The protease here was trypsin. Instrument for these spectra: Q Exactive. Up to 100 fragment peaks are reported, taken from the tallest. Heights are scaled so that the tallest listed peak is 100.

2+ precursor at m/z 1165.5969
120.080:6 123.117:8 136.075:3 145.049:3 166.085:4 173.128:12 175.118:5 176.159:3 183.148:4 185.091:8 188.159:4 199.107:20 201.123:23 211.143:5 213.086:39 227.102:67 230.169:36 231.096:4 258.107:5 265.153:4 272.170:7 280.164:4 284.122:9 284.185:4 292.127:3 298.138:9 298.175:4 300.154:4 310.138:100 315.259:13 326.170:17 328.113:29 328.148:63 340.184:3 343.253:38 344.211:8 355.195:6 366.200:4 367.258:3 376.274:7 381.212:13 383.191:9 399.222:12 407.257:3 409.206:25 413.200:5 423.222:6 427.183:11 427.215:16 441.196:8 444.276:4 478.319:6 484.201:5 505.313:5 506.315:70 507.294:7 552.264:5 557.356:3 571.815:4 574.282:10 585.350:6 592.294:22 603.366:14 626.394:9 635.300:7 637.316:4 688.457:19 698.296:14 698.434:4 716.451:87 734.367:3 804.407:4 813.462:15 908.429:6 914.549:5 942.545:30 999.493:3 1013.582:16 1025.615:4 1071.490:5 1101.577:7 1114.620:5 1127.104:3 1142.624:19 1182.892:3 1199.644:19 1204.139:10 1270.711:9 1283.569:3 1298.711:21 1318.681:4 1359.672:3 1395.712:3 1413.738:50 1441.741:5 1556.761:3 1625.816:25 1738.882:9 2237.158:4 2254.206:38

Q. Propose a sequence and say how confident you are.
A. (+229.16)-IYPLPEAEGVDPDLPETVF
Match confidence: probable

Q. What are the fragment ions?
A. y1 = 166.085, y2 = 265.153, y3 = 366.200, y5 = 592.294, b1 = 343.253, b2 = 506.315, b3 = 603.366, b4 = 716.451, b6 = 942.545, b7 = 1013.582, b8 = 1142.624, b9 = 1199.644, b10 = 1298.711, b11 = 1413.738, b13 = 1625.816, y5-H2O = 574.282, b3-H2O = 585.350, b4-H2O = 698.434, a1 = 315.259, a2 = 478.319, a4 = 688.457, a6 = 914.549, a10 = 1270.711, internal AEG = 258.107, internal PEA = 298.138, internal PET-H2O = 310.138, internal PDL = 326.170, internal DPD = 328.113, internal PET = 328.148, internal LPE = 340.184, internal PDLP = 423.222, internal PEAE = 427.183, internal PETV = 427.215, internal DPDL = 441.196, internal PEAEG = 484.201, internal PDLPE = 552.264, internal PLPEAE = 637.316, Imm-F = 120.080, Imm-Y = 136.075, intact tag = 230.169

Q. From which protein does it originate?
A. C2 domain-containing protein (NEMVEDRAFT_v1g98802, A7RZG6), residues 1331 to 1349.

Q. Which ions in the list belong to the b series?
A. b1, b2, b3, b4, b6, b7, b8, b9, b10, b11 and b13.